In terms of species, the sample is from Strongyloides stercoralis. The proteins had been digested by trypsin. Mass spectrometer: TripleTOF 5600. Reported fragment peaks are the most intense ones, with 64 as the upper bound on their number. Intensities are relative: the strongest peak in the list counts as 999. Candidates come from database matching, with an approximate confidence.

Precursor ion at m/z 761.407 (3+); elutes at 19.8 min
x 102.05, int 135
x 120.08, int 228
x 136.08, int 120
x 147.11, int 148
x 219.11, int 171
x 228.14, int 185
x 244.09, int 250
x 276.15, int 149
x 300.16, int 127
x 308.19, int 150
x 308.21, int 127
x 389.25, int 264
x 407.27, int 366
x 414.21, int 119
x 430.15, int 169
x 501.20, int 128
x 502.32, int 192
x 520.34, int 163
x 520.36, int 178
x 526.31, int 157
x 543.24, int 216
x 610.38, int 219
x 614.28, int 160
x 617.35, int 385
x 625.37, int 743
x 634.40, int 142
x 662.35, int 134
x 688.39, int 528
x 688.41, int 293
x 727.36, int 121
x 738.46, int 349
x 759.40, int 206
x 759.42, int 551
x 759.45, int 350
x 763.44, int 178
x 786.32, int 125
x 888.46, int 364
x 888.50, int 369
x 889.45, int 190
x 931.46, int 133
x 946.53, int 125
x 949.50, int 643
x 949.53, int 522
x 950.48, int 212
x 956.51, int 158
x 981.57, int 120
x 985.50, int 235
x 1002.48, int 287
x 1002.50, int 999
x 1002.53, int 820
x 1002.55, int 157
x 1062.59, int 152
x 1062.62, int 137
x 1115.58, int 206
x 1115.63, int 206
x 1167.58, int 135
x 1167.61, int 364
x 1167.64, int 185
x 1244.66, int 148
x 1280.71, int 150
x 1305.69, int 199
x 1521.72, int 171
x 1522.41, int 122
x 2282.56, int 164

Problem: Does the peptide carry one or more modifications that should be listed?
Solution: No, there is none to report.

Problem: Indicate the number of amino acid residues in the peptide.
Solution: It has 21 residues.

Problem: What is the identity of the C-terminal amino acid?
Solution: Lysine, written K.

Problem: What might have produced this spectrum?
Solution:
1) FAPPLVINEGEINEAADIIEK 99%

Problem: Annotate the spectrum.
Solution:
y9+	1002.50
b6+	625.37
y7+	759.42
y6+	688.39
y5+	617.35
int PPLV	407.27
b11+	1167.61
y8+	888.46
b7+	738.46
y3+	389.25
y9-NH3+	985.50
imm(F)	120.08
y10+	1115.58
y4+	502.32
b2+	219.11
b12+	1280.71
y2+	276.15
y1+	147.11
y11+	1244.66
imm(E)	102.05

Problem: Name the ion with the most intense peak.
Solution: The identity of the m/z 1002.50 peak is y9+: the last 9 residues (NEAADIIEK), charge 1+.